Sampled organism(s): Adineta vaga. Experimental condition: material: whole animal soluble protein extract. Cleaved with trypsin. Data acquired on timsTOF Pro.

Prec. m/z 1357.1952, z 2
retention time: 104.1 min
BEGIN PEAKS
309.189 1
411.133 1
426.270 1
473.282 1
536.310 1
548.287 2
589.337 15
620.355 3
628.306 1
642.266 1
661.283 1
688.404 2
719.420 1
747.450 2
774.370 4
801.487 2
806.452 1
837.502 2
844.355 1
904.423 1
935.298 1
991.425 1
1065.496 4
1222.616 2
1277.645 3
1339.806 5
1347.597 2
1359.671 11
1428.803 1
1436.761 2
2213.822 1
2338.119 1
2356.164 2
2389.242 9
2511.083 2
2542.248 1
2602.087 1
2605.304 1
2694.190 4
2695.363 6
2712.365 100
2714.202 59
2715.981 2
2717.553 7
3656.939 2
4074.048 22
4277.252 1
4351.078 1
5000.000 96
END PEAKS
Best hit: DTLMEALQYLVLTSEVEEIEIFK, fairly confident, 90%
Modified residues: none; Elemental formula: C123H197N25O41S; Bond coverage: 6 of 22; Measured neutral mass: 2712.376 Da; Residues whose order the peaks leave open: D1-A6, Q8-Y9, L10-V11, L12-T13, S14-I19, E20-K23
Peak labels:
536.310	y4
661.283	b6
774.370	b7
1065.496	b9
1222.616	y10
1277.645	b11
1436.761	y12